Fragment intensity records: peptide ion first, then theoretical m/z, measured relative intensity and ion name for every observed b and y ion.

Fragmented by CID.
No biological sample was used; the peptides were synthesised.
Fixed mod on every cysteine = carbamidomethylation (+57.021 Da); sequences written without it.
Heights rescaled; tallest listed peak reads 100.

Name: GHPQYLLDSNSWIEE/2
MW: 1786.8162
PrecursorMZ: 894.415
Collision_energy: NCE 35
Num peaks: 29
277.103 6 y2
390.187 10 y3
405.219 1 b7²⁺
420.199 2 b4
506.248 1 b9²⁺
563.270 4 b10²⁺
576.266 10 y4
583.262 8 b5
663.298 7 y5
696.346 43 b6
699.826 21 b12²⁺
756.367 39 b13²⁺
777.341 11 y6
809.430 44 b7
820.889 100 b14²⁺
864.373 46 y7
865.905 15 y14²⁺
924.457 25 b8
979.400 18 y8
1011.489 10 b9
1092.484 14 y9
1125.532 16 b10
1205.568 6 y10
1212.564 23 b11
1368.632 3 y11
1398.644 40 b12
1496.690 1 y12
1511.728 67 b13
1593.743 3 y13

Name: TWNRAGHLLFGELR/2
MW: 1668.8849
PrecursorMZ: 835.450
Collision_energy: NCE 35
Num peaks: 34
288.134 65 b2
288.203 65 y2
402.177 6 b3
412.202 3 b7²⁺
417.246 3 y3
424.255 4 y7²⁺
468.744 14 b8²⁺
474.267 15 y4
521.296 2 y9²⁺
525.286 17 b9²⁺
558.278 26 b4
621.336 27 y5
627.331 7 b11²⁺
629.315 15 b5
634.865 6 y11²⁺
686.337 8 b6
691.852 52 b12²⁺
691.886 52 y12²⁺
734.420 36 y6
748.394 21 b13²⁺
784.926 13 y13²⁺
823.396 20 b7
847.504 22 y7
936.480 18 b8
984.562 20 y8
1041.584 34 y9
1049.564 29 b9
1112.621 60 y10
1196.632 13 b10
1253.654 10 b11
1268.722 1 y11
1382.696 100 b12
1382.765 100 y12
1495.781 26 b13

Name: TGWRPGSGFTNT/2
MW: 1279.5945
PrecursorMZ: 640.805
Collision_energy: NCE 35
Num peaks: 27
234.108 5 y2
328.169 1 b6²⁺
335.156 6 y3
345.156 7 b3
400.196 1 b8²⁺
468.730 1 y9²⁺
473.730 6 b9²⁺
482.225 2 y4
501.257 100 b4
524.254 13 b10²⁺
539.246 5 y5
561.770 15 y10²⁺
581.275 78 b11²⁺
590.281 19 y11²⁺
598.310 2 b5
626.278 3 y6
655.331 4 b6
683.299 1 y7
742.363 11 b7
780.352 84 y8
799.385 7 b8
936.453 20 y9
946.453 37 b9
1047.501 37 b10
1122.533 1 y10
1161.544 2 b11
1179.554 1 y11

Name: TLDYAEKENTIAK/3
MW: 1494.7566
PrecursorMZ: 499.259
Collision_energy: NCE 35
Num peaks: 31
147.113 1 y1
166.121 1 y3²⁺
215.139 83 b2
218.150 4 y2
273.666 1 y5²⁺
330.166 22 b3
331.234 7 y3
338.187 1 y6²⁺
402.235 10 y7²⁺
411.206 3 b7²⁺
432.282 5 y4
466.756 23 y8²⁺
493.229 6 b4
502.275 4 y9²⁺
532.748 2 b9²⁺
546.325 10 y5
564.266 3 b5
583.272 2 b10²⁺
583.806 82 y10²⁺
675.333 17 b12²⁺
675.367 17 y6
693.309 3 b6
697.862 100 y12²⁺
803.462 5 y7
821.404 1 b7
932.505 1 y8
950.447 1 b8
1003.542 1 y9
1064.490 2 b9
1165.537 1 b10
1166.605 1 y10

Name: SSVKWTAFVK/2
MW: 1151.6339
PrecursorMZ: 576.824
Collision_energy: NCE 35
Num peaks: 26
175.071 1 b2
246.181 6 y2
274.140 1 b3
283.171 1 y5²⁺
294.661 1 b5²⁺
345.184 1 b6²⁺
376.211 1 y6²⁺
380.703 1 b7²⁺
393.250 6 y3
402.235 3 b4
440.258 14 y7²⁺
454.237 1 b8²⁺
464.287 8 y4
489.792 22 y8²⁺
503.771 1 b9²⁺
533.308 9 y9²⁺
565.334 25 y5
588.314 7 b5
689.362 4 b6
751.414 100 y6
760.399 8 b7
879.509 27 y7
907.467 16 b8
978.577 5 y8
1006.536 16 b9
1065.609 1 y9

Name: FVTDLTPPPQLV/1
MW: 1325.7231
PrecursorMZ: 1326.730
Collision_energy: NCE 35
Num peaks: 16
456.282 3 y4
463.219 1 b4
553.334 11 y5
576.303 1 b5
650.387 100 y6
677.350 1 b6
751.435 3 y7
774.403 1 b7
864.519 1 y8
871.456 1 b8
968.509 1 b9
979.546 1 y9
1080.594 1 y10
1096.567 3 b10
1179.662 1 y11
1209.651 9 b11

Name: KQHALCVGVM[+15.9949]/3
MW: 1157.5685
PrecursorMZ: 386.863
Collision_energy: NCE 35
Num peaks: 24
129.084 1 b2²⁺
166.053 12 y1
197.614 1 b3²⁺
233.132 1 b4²⁺
257.161 1 b2
265.122 1 y2
289.674 1 b5²⁺
322.143 1 y3
369.689 3 b6²⁺
394.220 1 b3
419.224 3 b7²⁺
421.212 1 y4
447.734 8 b8²⁺
451.715 1 y8²⁺
465.257 1 b4
497.269 100 b9²⁺
515.744 1 y9²⁺
578.341 1 b5
581.242 1 y5
694.326 1 y6
738.372 1 b6
765.363 1 y7
837.440 1 b7
894.461 1 b8

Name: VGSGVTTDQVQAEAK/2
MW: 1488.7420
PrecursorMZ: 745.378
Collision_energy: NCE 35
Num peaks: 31
218.150 3 y2
244.129 1 b3
301.151 6 b4
347.193 4 y3
387.211 1 y7²⁺
400.219 12 b5
418.230 13 y4
495.249 1 y9²⁺
501.267 3 b6
546.288 17 y5
595.307 1 y11²⁺
602.314 2 b7
623.817 3 y12²⁺
645.357 11 y6
667.333 9 y13²⁺
695.844 6 y14²⁺
717.341 6 b8
773.415 13 y7
845.400 4 b9
888.442 29 y8
944.468 8 b10
989.490 39 y9
1072.527 10 b11
1090.537 100 y10
1143.564 4 b12
1189.606 6 y11
1246.627 4 y12
1272.607 7 b13
1333.659 1 y13
1343.644 3 b14
1390.681 1 y14

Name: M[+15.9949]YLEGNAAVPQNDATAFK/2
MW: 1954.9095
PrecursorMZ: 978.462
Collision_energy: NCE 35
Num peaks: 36
294.181 1 y2
311.106 1 b2
365.218 1 y3
424.190 2 b3
466.266 1 y4
496.246 1 y9²⁺
537.303 1 y5
553.233 2 b4
581.299 1 y11²⁺
610.254 1 b5
616.817 1 y12²⁺
652.330 1 y6
702.349 1 y14²⁺
724.297 1 b6
766.373 1 y7
766.871 1 y15²⁺
795.334 3 b7
866.371 4 b8
894.432 1 y8
904.944 1 y17²⁺
965.440 24 b9
991.484 100 y9
1062.492 1 b10
1090.553 12 y10
1161.590 9 y11
1190.551 1 b11
1232.627 3 y12
1346.670 1 y13
1403.691 4 y14
1419.621 1 b13
1490.658 1 b14
1532.734 2 y15
1591.706 1 b15
1645.818 1 y16
1662.743 1 b16
1809.811 1 b17

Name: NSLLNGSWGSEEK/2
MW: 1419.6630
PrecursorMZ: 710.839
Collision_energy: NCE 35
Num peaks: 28
202.082 1 b2
276.155 3 y2
315.166 38 b3
368.169 1 y6²⁺
405.198 4 y3
428.250 19 b4
440.196 1 y8²⁺
492.230 10 y4
497.217 3 y9²⁺
542.293 10 b5
549.251 25 y5
553.759 3 y10²⁺
599.315 3 b6
610.301 21 y11²⁺
653.817 9 y12²⁺
686.347 5 b7
735.331 24 y6
822.363 14 y7
872.426 4 b8
879.384 53 y8
929.448 3 b9
993.427 100 y9
1016.480 3 b10
1106.511 59 y10
1145.522 4 b11
1219.595 12 y11
1274.565 5 b12
1306.627 1 y12

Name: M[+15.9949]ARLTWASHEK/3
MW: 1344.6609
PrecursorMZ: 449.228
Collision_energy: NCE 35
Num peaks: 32
147.113 5 y1
188.094 1 b3²⁺
207.111 3 y3²⁺
219.080 3 b2
244.636 3 b4²⁺
250.627 9 y4²⁺
276.155 11 y2
286.145 32 y5²⁺
295.160 16 b5²⁺
375.181 5 b3
379.185 57 y6²⁺
388.200 27 b6²⁺
413.214 26 y3
423.718 19 b7²⁺
429.709 27 y7²⁺
467.234 2 b8²⁺
486.251 2 y8²⁺
488.265 15 b4
500.246 77 y4
535.764 17 b9²⁺
564.301 14 y9²⁺
571.283 100 y5
589.313 53 b5
599.820 19 y10²⁺
600.285 39 b10²⁺
757.363 21 y6
775.392 14 b6
846.429 4 b7
858.410 1 y7
933.461 1 b8
971.495 1 y8
1070.520 1 b9